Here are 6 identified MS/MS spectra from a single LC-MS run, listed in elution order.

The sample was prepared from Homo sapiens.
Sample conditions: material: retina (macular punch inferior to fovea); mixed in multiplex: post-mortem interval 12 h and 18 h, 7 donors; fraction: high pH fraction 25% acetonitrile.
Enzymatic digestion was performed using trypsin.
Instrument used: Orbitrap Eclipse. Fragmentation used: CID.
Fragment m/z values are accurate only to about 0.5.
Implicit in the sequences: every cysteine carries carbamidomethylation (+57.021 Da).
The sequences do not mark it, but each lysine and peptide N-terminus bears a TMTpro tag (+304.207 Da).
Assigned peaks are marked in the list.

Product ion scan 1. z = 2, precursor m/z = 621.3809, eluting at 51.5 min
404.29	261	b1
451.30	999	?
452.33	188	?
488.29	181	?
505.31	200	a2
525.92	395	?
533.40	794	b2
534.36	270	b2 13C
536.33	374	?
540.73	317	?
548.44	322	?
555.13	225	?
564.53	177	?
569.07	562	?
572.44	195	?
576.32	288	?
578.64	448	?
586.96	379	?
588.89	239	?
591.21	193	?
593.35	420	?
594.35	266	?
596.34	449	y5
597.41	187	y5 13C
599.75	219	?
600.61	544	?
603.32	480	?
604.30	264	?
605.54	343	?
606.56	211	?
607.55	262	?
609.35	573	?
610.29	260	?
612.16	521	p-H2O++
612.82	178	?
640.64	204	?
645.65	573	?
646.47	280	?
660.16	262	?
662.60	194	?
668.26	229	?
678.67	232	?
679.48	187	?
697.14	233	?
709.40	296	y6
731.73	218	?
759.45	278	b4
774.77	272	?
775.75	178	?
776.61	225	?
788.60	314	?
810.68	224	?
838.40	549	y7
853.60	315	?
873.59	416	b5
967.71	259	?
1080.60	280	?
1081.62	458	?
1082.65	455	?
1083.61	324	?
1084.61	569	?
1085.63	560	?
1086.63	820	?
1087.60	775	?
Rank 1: VEILNPPR (90%)
Modifications: only the fixed ones | Precursor mass error: +0.7 ppm | Cleavages seen: 5 of 7 | From protein: Ubiquitin-like domain-containing CTD phosphatase 1 (UBLCP1, Q8WVY7) | Taxon: Homo sapiens | Neutral mass: 1240.747 Da

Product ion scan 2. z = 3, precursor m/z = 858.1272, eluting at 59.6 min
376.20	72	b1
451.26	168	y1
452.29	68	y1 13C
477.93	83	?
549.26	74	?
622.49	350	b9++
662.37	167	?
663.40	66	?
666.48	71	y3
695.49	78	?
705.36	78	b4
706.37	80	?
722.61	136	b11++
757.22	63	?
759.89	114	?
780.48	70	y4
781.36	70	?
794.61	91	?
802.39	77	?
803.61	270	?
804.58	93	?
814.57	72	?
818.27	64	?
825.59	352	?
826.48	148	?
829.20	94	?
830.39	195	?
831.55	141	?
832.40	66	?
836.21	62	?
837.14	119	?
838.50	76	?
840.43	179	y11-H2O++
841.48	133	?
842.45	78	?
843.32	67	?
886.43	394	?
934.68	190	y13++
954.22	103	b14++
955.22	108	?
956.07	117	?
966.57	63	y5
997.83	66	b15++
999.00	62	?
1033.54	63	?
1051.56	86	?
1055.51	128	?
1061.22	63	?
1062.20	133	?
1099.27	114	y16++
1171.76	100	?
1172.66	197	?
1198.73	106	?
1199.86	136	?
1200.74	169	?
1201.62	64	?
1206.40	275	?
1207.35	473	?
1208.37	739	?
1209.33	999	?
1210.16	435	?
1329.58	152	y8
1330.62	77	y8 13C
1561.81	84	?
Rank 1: AVTELGRPDAEYWNSQK (99%)
Modifications: only the fixed ones | Precursor mass error: +0.7 ppm | Cleavages seen: 9 of 16 | Neutral mass: 2571.360 Da

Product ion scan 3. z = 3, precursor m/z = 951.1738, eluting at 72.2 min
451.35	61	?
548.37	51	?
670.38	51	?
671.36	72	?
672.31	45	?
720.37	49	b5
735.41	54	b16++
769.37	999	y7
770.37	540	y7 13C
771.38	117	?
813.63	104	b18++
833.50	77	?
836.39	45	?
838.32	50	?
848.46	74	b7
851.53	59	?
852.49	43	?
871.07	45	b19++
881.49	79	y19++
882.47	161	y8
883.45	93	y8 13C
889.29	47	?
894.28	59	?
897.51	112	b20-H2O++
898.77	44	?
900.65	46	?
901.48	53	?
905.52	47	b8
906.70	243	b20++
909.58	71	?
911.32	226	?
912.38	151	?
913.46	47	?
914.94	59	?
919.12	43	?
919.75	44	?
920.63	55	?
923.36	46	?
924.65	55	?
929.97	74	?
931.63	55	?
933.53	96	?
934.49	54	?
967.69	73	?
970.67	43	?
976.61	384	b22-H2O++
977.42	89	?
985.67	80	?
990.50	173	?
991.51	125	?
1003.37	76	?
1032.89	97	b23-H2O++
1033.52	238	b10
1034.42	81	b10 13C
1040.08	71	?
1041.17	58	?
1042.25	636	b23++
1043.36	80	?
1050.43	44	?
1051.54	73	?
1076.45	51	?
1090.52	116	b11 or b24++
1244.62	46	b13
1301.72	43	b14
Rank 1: GSTGLGAGGAGPGGPAGVDASALPPPVGFR (90%)
Modifications: only the fixed ones | Precursor mass error: +1.6 ppm | Cleavages seen: 13 of 29 | From protein: Zinc finger and BTB domain-containing protein 4 (ZBTB4, Q9P1Z0) | Taxon: Homo sapiens | Neutral mass: 2850.500 Da

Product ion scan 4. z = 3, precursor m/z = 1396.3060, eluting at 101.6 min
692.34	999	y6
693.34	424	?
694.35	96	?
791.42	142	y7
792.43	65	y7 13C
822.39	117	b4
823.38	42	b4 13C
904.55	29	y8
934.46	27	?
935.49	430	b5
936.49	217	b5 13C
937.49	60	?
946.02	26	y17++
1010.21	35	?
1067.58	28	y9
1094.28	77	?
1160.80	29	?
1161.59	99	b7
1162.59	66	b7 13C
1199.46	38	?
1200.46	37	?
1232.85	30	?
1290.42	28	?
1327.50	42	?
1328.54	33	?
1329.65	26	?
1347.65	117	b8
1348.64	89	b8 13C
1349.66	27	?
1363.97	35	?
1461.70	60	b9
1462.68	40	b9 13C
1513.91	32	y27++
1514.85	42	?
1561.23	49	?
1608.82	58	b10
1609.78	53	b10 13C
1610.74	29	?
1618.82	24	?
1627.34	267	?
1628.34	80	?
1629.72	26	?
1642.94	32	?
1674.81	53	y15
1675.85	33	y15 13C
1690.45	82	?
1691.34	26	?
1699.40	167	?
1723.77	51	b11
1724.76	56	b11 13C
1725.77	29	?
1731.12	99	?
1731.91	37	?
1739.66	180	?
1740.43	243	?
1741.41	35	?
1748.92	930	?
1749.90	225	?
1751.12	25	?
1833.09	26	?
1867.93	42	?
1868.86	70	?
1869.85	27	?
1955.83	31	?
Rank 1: CVEELPEWNFDGSSTLQSEGSNSDM[+15.9949]YLVPAAMFR (99%)
Modifications: oxidation on M25 | Precursor mass error: +0.7 ppm | Cleavages seen: 13 of 33 | From protein: Glutamine synthetase (GLUL, P15104) | Taxon: Homo sapiens | Neutral mass: 4185.896 Da

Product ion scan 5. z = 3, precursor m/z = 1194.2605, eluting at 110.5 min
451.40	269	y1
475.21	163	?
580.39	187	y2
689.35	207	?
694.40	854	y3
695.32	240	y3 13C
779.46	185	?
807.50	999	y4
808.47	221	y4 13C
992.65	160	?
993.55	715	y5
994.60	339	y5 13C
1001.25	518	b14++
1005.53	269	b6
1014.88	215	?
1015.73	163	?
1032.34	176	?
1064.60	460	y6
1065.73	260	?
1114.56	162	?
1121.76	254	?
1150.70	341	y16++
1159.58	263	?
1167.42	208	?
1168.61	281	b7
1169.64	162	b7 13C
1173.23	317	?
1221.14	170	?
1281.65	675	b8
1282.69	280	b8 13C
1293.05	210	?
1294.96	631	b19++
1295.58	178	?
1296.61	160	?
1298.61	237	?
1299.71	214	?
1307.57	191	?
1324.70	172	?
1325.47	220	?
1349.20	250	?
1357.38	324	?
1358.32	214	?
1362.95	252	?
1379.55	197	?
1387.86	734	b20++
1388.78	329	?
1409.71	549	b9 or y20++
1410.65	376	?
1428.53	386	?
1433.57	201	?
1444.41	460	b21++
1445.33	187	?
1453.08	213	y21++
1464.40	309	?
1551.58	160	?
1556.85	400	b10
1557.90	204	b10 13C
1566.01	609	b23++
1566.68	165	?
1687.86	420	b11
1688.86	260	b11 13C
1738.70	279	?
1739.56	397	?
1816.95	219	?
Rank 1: LEESLEYLQFMQNAEEEEAWINEK (99%)
Modifications: only the fixed ones | Precursor mass error: +0.6 ppm | Cleavages seen: 13 of 23 | From protein: Spectrin alpha chain, erythrocytic 1 (SPTA1, P02549) | Taxon: Homo sapiens | Neutral mass: 3579.760 Da

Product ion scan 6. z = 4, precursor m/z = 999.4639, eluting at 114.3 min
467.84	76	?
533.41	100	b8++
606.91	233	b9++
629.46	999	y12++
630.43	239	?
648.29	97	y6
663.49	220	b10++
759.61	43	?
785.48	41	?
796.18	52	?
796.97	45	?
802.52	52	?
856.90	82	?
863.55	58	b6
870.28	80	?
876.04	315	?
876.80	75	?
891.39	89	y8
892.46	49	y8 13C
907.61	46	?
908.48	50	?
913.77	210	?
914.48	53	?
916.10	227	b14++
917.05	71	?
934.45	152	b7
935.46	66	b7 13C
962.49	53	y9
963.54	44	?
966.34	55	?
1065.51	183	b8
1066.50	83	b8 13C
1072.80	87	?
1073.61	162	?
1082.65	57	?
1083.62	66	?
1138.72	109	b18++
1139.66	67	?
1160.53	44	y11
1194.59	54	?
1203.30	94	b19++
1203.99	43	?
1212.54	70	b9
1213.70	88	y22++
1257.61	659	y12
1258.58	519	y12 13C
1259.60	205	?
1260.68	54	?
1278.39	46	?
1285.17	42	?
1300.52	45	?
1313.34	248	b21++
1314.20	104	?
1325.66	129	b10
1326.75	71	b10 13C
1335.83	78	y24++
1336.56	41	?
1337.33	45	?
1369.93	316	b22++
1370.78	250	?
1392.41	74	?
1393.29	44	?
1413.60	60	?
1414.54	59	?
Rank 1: AAGDDEAMFIDENFCTALEYGLPPTAGWGMGIDR (90%)
Modifications: only the fixed ones | Precursor mass error: +2.0 ppm | Cleavages seen: 15 of 33 | From protein: Lysine--tRNA ligase (KARS1, Q15046) | Taxon: Homo sapiens | Neutral mass: 3993.826 Da